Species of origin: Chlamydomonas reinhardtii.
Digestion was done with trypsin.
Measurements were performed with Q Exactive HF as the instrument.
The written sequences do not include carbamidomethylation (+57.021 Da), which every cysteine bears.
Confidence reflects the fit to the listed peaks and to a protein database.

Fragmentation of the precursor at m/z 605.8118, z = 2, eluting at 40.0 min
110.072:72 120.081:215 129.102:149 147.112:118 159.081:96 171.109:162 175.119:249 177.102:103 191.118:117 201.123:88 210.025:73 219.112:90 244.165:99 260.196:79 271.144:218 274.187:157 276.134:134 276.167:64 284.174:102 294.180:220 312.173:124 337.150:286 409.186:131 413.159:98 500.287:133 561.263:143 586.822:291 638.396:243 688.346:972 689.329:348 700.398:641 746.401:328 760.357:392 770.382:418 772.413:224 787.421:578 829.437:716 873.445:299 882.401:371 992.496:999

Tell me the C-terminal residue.
It is arginine (R).

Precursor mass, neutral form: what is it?
Multiplying (m/z − 1.00728) by 2 gives a neutral mass of 1209.609 Da.

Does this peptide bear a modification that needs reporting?
No.

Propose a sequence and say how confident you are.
{"AFYESLPEVR": "90%"}

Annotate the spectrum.
120.081 is Imm-F; 175.119 is y_1; 191.118 is a_2; 219.112 is b_2; 274.187 is y_2; 500.287 is y_4; 700.398 is y_6; 829.437 is y_7; 992.496 is y_8

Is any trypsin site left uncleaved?
Zero.

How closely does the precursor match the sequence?
m/z (calc) = 605.8088; error = +5.0 ppm.

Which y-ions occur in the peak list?
y1, y2, y4, y6, y7 and y8.